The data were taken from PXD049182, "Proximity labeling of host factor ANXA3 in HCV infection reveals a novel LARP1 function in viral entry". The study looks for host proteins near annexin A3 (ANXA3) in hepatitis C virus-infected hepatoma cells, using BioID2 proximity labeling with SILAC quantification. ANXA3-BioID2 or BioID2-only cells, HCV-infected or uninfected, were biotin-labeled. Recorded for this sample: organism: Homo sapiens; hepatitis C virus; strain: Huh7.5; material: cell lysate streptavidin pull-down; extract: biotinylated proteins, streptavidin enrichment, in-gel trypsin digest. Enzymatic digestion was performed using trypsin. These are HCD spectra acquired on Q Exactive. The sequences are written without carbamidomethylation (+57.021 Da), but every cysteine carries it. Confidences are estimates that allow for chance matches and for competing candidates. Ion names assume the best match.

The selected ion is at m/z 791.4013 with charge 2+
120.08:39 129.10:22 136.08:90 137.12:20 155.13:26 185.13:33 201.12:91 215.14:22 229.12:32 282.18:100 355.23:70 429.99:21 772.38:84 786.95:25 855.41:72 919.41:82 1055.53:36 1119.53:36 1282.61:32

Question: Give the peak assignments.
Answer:
185.13  y1 +R(+10)
355.23  y3 +GL
772.38  y8
919.41  y9 +M(ox)
1119.53  y11 +SI
1282.61  y12 +Y
201.12  b2 +IS
282.18  b3-H2O
136.08  immonium Y

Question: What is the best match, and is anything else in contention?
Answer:
* ISVYSIM(ox)GGSTDGLR(+10), 90%

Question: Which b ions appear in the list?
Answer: b2.

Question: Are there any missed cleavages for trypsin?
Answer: The peptide contains none.

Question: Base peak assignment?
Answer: The signal at m/z 282.18 is annotated b3-H2O: the first 3 residues (ISV), charge 1+ after loss of water.

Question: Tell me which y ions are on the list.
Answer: y1, y3, y8, y9, y11 and y12.